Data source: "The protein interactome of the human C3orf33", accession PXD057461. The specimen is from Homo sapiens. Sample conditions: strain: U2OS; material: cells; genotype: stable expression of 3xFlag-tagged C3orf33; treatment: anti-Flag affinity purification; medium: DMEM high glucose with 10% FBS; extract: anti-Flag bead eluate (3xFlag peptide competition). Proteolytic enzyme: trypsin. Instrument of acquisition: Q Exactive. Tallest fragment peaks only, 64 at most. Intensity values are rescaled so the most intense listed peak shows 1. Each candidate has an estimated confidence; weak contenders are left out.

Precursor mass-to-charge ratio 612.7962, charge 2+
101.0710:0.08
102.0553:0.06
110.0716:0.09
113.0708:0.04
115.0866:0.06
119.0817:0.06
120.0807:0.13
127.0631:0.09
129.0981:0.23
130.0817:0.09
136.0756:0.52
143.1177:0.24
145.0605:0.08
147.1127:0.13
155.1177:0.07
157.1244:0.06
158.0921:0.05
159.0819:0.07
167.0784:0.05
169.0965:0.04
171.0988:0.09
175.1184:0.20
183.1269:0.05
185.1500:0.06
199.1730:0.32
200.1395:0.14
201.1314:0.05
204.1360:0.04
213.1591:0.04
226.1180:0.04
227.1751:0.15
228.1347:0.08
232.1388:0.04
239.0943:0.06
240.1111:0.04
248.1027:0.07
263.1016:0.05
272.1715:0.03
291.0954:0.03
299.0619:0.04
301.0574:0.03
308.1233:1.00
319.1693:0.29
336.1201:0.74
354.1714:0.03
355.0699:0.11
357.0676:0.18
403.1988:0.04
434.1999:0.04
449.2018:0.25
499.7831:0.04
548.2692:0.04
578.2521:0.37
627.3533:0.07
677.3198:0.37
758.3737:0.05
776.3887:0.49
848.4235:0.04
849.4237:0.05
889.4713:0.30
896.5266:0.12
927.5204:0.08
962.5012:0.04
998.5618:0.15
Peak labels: 175.1184 y1; 232.1388 y2; 319.1693 y3; 434.1999 y4; 578.2521 y6; 677.3198 y7; 776.3887 y8; 889.4713 y9; 336.1201 b2; 449.2018 b3; 548.2692 b4; 158.0921 y1-17; 758.3737 y8-18; 145.0605 a1; 308.1233 a2; 213.1591 int IV; 136.0756 immonium Y
First choice: [+57.0215]-DYIVVGSDSGR (confidence 0.60); or D[+57.0215]YIVVGSDSGR (confidence 0.10)
Neutral mass: 1223.578 Da